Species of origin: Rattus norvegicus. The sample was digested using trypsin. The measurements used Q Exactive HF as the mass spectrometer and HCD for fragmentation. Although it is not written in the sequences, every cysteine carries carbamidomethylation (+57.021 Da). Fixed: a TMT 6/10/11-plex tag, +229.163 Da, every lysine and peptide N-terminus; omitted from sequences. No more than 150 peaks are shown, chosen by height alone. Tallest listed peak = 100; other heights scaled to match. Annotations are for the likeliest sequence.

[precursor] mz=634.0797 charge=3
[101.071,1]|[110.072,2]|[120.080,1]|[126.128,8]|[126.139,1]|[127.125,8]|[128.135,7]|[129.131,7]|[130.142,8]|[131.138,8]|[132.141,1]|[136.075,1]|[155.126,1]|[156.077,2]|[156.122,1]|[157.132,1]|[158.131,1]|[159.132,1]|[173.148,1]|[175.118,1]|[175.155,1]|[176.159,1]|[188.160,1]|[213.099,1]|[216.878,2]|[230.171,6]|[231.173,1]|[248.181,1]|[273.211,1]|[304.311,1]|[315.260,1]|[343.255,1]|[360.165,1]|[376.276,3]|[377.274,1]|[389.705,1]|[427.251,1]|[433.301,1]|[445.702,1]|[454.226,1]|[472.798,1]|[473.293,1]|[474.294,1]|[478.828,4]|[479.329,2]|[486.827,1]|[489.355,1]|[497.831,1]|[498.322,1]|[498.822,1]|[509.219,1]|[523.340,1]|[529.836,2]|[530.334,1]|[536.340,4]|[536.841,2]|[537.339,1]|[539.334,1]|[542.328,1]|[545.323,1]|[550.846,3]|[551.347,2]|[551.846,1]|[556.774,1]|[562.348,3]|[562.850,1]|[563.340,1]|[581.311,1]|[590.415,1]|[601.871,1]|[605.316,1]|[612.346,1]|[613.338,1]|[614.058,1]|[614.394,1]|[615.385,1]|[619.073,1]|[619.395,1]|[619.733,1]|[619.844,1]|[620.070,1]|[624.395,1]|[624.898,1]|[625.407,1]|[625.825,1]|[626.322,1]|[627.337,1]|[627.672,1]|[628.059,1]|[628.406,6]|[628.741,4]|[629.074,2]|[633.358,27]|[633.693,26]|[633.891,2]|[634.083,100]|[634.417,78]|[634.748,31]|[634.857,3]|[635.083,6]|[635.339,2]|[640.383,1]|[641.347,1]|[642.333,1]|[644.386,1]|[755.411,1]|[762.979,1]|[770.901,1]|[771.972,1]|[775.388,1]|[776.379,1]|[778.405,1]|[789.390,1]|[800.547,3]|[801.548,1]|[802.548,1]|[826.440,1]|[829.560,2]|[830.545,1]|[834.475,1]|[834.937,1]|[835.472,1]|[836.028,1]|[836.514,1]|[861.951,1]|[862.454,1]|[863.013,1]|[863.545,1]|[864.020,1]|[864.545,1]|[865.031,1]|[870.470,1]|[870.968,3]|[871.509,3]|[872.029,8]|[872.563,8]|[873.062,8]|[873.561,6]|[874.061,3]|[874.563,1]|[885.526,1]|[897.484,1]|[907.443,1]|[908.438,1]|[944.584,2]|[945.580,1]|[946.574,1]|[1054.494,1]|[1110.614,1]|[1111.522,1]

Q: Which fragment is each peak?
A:
m/z 126.128: tag reporter
m/z 127.125: tag reporter
m/z 128.135: tag reporter
m/z 129.131: tag reporter
m/z 130.142: tag reporter
m/z 131.138: tag reporter
m/z 132.141: tag reporter+i
m/z 230.171: tag ion
m/z 231.173: tag ion+i
m/z 315.260: a1
m/z 343.255: b1
m/z 376.276: y1
m/z 472.798: b4^2
m/z 478.828: y6^2
m/z 479.329: y6^2+i
m/z 489.355: y2
m/z 536.340: y7^2
m/z 536.841: y7^2+i
m/z 537.339: y7^2+2i
m/z 542.328: b5-NH3^2
m/z 550.846: b5^2
m/z 551.347: b5^2+i
m/z 551.846: b5^2+2i
m/z 590.415: y3
m/z 628.406: precursor-NH3^3
m/z 628.741: precursor-NH3^3+i
m/z 629.074: precursor-NH3^3+2i
m/z 634.083: precursor^3
m/z 634.417: precursor^3+i
m/z 634.748: precursor^3+2i
m/z 635.083: precursor^3+3i
m/z 762.979: b9^2
m/z 800.547: y5
m/z 801.548: y5+i
m/z 802.548: y5+2i
m/z 829.560: b3
m/z 944.584: b4
m/z 945.580: b4+i

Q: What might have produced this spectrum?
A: IKEDRPITIK (almost certain, 99%)

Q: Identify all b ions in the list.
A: b1, b3, b4, b5 and b9.

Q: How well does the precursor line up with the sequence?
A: The mass error is +2.5 ppm, as the calculated m/z is 634.0781.

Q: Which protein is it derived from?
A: Vacuolar protein sorting-associated protein 28 homolog (Vps28, B5DEN9), residues 117 to 126 (other genes whose proteins hold it: 1).